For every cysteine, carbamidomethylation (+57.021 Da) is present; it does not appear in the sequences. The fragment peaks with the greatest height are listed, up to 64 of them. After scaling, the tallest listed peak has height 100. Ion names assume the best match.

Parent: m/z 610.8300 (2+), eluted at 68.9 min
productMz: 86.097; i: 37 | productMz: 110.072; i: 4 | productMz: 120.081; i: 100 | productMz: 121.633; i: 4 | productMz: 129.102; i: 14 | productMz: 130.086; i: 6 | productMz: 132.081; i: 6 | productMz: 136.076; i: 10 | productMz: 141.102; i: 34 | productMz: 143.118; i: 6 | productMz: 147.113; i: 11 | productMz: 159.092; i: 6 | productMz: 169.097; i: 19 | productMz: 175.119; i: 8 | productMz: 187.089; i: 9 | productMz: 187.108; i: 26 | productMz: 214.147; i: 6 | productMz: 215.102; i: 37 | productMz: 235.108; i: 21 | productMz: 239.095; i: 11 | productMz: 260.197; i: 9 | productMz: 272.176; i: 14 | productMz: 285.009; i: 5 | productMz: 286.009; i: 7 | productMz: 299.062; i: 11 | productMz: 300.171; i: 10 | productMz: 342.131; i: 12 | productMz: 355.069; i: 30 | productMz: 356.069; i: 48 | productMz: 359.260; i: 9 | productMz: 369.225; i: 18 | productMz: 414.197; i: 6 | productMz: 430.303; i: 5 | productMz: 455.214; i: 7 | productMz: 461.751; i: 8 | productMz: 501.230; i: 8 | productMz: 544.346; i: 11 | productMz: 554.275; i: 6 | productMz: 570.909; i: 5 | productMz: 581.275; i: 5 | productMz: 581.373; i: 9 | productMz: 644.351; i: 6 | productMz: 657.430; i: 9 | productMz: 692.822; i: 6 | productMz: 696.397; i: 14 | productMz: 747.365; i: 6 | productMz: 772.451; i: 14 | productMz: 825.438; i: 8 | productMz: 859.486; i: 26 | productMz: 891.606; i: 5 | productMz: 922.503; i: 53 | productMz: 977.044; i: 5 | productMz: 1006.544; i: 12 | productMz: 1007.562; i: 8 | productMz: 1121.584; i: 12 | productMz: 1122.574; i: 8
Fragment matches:
mz,ion
86.097,immonium L/I
120.081,immonium F
129.102,y1-H2O
130.086,y1-NH3
147.113,y1
187.108,a2
215.102,b2
235.108,internal FS
260.197,y2
359.260,y3
414.197,internal DINA
430.303,y4
544.346,y5
657.430,y6
772.451,y7
859.486,y8
1006.544,y9
1121.584,y10
Sequence: VDFSDINAVIK, probability 99%
Modifications: none; Chemical formula: C55H89N13O18; Calculated mass: 1219.6449 Da; Mass error: +0.5 ppm; Share of listed intensity explained: 45%; Cleavages seen: 10 of 10; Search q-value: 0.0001; Protein match: 2-isopropylmalate synthase (ASPBRDRAFT_39403, A0A1L9URD3)

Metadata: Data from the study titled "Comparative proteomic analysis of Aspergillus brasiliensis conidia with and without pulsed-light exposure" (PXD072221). The biological source of the sample is Aspergillus brasiliensis CBS 101740. enzyme=trypsin. The data come from Q Exactive HF.